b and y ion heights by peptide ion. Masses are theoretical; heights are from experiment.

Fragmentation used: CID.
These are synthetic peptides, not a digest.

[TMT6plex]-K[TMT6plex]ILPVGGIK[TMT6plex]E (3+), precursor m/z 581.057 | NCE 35
294.218	170	b1++
350.760	519	b2++
407.302	999	b3++
455.828	80	b4++
464.787	80	y7++
505.318	440	y2
521.329	30	y8++
533.873	110	b6++
562.384	110	b7++
587.428	40	b1
618.402	80	y3
675.424	90	y4
700.512	70	b2
732.445	360	y5
813.596	140	b3
831.514	60	y6
910.649	10	b4
928.567	599	y7
1009.717	20	b5
1041.651	40	y8
1154.735	10	y9

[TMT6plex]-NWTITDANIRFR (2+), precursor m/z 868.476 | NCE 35
322.187	30	y2
344.213	80	b1
446.243	20	y7++
478.288	20	y3
530.292	60	b2
591.373	30	y4
603.833	10	y10++
631.340	100	b3
696.873	50	y11++
705.415	30	y5
707.886	100	b10++
744.424	120	b4
776.453	969	y6
781.420	100	b11++
845.472	70	b5
891.480	30	y7
960.499	999	b6
992.527	40	y8
1031.536	30	b7
1105.611	40	y9
1145.579	30	b8
1206.659	40	y10
1258.663	30	b9
1392.738	40	y11
1414.764	30	b10
1561.832	80	b11

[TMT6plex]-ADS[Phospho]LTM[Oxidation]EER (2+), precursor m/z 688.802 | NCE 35
301.207	120	b1
304.162	599	y2
341.147	20	y5++
397.689	50	y6++
416.234	999	b2
433.204	170	y3
481.188	20	y7++
538.702	10	y8++
580.240	220	y4
583.233	90	b3
681.287	200	y5
794.371	669	y6
797.364	50	b5
944.400	80	b6
961.370	390	y7
1073.442	360	b7
1076.397	50	y8
1202.485	190	b8